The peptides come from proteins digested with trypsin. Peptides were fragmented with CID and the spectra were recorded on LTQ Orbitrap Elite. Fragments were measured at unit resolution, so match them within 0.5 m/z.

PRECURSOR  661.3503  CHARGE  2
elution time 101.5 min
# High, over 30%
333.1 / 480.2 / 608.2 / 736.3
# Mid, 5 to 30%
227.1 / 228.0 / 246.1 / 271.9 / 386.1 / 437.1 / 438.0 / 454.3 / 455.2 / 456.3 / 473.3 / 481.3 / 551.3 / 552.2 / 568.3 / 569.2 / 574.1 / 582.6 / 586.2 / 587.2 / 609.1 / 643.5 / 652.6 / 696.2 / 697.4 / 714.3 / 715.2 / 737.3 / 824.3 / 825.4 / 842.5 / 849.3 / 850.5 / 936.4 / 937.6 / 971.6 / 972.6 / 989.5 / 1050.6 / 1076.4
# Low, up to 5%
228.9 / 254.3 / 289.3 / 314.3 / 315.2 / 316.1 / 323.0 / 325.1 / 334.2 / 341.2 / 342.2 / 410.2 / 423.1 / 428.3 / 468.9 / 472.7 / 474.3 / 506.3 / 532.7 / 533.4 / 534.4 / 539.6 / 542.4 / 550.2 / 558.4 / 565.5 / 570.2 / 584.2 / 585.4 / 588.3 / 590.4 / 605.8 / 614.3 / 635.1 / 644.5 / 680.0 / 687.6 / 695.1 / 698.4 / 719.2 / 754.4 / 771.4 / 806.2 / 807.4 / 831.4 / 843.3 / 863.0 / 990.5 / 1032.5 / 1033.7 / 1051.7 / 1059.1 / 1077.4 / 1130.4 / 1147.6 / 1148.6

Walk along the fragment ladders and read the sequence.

The neutral mass calculated from the precursor m/z 661.3503 and charge 2+ is 1320.686 Da.

The y series goes from the C-terminus, and its starting value is water plus a proton (19.018):
y2 246.1: +227.1 = perhaps A + R, or K/Q + V, or L/I + N (order unknown)
y3 333.1: +87.0 = S
y4 480.2: +147.1 = F
y5 551.3: +71.1 = A
y6 608.2: +56.9 = G
y7 736.3: +128.1 = K/Q
y8 849.3: +113.0 = L/I
y9 936.4: +87.1 = S
From the last y ion up to MH+: 385.3 = an unresolved gap

Series: b; read from: N-terminus; start: a proton (1.007):
b 271.9: +270.9 = perhaps D + R (order unknown)
b 386.1: +114.2 = N
b 473.3: +87.2 = S
b 586.2: +112.9 = L/I
b 714.3: +128.1 = K/Q
b 771.4: +57.1 = G
b 842.5: +71.1 = A
b 989.5: +147.0 = F
b 1076.4: +86.9 = S
b 1147.6: +71.2 = A
Subtracting water and the last b ion from MH+: 156.1 = R

Together the steps give (270.9 Da)NSL(K/Q)GAFSAR, with each open stretch written as its mass. L is written for L/I.

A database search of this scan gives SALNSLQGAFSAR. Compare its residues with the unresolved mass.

- SAL: calculated 271.153, observed 270.9
Peptide mass: 1320.679 Da (calculated).

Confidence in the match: confident, 99%
Labelled peaks:
608.2 → y6
736.3 → y7
480.2 → y4
333.1 → y3
936.4 → y9
737.3 → y7+i
714.3 → b7
551.3 → y5
609.1 → y6+i
586.2 → b6
849.3 → y8
386.1 → b4
825.4 → b9-NH3
652.6 → precursor-H2O^2
473.3 → b5
271.9 → b3
481.3 → y4+i
842.5 → b9
246.1 → y2
228.0 → y2-H2O
582.6 → y11^2
824.3 → b9-H2O
850.5 → y8+i
455.2 → b5-H2O
989.5 → b10
1076.4 → b11
715.2 → b7+i
552.2 → y5+i
587.2 → b6+i
1147.6 → b12
843.3 → b9+i
831.4 → y8-H2O
315.2 → y3-H2O
771.4 → b8
1077.4 → b11+i
990.5 → b10+i
474.3 → b5+i
1130.4 → b12-NH3
1148.6 → b12+i